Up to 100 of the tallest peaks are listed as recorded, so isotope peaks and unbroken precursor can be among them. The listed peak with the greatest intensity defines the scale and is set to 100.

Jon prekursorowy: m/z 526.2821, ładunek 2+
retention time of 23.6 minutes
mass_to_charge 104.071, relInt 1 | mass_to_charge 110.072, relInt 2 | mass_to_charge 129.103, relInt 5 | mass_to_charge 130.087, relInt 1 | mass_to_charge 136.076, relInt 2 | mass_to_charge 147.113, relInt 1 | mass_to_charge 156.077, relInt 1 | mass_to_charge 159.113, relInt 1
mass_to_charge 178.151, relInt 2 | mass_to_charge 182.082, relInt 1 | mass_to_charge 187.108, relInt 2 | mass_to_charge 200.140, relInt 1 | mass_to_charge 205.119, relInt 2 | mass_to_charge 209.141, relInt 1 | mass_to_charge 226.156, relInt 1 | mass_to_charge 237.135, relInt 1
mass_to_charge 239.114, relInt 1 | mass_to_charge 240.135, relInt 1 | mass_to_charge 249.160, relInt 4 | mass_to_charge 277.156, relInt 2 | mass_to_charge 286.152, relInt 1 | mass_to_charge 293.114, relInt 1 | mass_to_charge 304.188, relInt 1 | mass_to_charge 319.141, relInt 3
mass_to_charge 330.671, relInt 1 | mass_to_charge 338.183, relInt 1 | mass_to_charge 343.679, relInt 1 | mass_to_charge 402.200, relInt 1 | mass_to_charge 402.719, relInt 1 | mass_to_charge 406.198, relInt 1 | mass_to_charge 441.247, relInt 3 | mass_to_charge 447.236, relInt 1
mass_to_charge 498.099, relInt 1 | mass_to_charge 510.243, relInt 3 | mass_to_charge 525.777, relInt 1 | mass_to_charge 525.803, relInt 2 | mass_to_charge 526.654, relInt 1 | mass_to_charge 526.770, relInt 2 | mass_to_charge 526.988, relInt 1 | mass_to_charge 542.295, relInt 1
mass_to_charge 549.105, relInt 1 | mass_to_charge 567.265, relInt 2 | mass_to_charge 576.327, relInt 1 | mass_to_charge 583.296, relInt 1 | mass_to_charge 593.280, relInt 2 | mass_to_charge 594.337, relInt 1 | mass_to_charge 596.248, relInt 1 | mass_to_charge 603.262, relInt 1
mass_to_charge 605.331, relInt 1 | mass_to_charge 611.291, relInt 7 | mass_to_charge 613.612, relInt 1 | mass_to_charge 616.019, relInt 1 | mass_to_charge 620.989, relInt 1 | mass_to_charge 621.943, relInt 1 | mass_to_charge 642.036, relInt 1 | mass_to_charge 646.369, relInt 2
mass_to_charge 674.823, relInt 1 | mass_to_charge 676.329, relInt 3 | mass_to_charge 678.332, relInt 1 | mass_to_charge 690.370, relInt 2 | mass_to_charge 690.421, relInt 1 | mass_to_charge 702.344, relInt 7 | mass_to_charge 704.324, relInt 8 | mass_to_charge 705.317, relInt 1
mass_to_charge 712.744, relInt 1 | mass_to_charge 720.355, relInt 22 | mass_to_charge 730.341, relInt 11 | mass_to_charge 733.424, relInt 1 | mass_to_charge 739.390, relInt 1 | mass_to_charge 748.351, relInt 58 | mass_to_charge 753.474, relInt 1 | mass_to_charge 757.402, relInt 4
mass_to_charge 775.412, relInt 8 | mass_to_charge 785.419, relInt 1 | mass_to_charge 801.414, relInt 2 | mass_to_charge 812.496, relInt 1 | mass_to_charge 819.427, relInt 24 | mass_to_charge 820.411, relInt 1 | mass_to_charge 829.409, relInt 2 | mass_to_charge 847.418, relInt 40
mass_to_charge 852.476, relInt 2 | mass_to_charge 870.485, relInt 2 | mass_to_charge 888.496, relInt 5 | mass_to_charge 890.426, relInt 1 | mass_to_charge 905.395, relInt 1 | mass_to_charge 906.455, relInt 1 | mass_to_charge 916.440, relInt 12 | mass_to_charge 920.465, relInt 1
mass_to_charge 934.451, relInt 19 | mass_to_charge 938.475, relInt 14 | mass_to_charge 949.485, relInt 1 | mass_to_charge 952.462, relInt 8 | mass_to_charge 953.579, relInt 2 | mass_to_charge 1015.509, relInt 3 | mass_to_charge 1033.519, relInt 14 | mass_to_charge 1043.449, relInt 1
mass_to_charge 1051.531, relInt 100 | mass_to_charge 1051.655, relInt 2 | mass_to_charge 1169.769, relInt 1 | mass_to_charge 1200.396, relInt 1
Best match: IYEKAKHY
Estimated confidence: fairly high
Alternative assignments: -
Modified residues: none
Molecular formula: C50H74N12O13
Calculated mass: 1050.5498 Da
Explained intensity: 11%
Bonds covered: 6 of 7
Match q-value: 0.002
Observed mass: 1050.550 Da
Residues the ladder does not order: K4-A5
Fragment assignments: {"938.475": "y_7", "775.412": "y_6", "249.160": "a_2", "757.402": "y_6-H2O", "319.141": "y_2", "852.476": "b_7-H2O", "110.072": "Imm-H", "870.485": "b_7", "136.076": "Imm-Y", "646.369": "y_5", "277.156": "b_2", "733.424": "b_6", "605.331": "b_5", "182.082": "y_1", "406.198": "b_3", "447.236": "y_3", "920.465": "y_7-H2O"}
Likely co-fragmented peptide: RESHTHVSV (2+), giving y_2 205.119, b_2 286.152, y_3 304.188, y_4 441.247, b_4 510.243, y_5 542.295, b_5 611.291, b_6 748.351, b_7 847.418, b_8 934.451

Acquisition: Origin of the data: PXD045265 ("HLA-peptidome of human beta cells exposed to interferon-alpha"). Sampled organism(s): Homo sapiens. Immunopeptidomics of the human ECN90 beta-cell line, resting or exposed to interferon-alpha, to see how the cytokine changes the HLA class I peptide repertoire. Only interferon-alpha-treated runs are present in this subset, with biological replicates split into odd and even HPLC fractions. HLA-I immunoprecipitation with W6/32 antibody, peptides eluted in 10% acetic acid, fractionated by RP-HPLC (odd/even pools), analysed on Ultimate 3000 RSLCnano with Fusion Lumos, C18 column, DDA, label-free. The sample: strain: ECN90 beta-cell line; material: pancreatic beta cells; treatment: interferon-alpha; fraction: odd HPLC fractions pool. Digestion enzyme: none used.